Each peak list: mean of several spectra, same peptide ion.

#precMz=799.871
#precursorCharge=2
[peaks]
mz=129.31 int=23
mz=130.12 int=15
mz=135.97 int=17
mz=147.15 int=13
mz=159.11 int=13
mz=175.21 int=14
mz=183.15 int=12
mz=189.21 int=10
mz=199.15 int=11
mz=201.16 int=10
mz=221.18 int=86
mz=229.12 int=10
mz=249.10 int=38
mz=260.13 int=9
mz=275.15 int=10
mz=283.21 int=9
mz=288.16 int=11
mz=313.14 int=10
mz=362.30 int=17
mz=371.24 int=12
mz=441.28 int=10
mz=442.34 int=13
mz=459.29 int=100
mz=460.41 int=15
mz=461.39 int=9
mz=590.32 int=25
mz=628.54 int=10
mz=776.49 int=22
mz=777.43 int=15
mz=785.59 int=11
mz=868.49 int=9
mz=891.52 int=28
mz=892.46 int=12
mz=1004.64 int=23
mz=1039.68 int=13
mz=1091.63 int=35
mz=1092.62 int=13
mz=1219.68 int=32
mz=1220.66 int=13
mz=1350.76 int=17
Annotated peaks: y1 (147.15); y3 (275.15); y4 (362.30); y5 (459.29); y6 (590.32); y7 (776.49); y8 (891.52); y9 (1004.64); y10 (1091.63); y12 (1219.68); y13 (1350.76); b2 (249.10); y2-17 (201.16); y5-18 (441.28); y5-17 (442.34); a2 (221.18); immonium W (159.11); y5 13C (460.41); y8 13C (892.46); y10 13C (1092.62); y12 13C (1220.66)
Interpretation: TFMGASLDWMPSGAK, confident
Modified residues: none | Formula: C71H107N17O21S2 | Explained intensity: 70% | Backbone bonds with an ion: 11 of 14 | Residues the ladder does not order: T1-F2, G4-A5, G13-A14

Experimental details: The biological material was derived from Zea mays. Fragmented using HCD. MS2 resolution: low (0.5 m/z tolerance).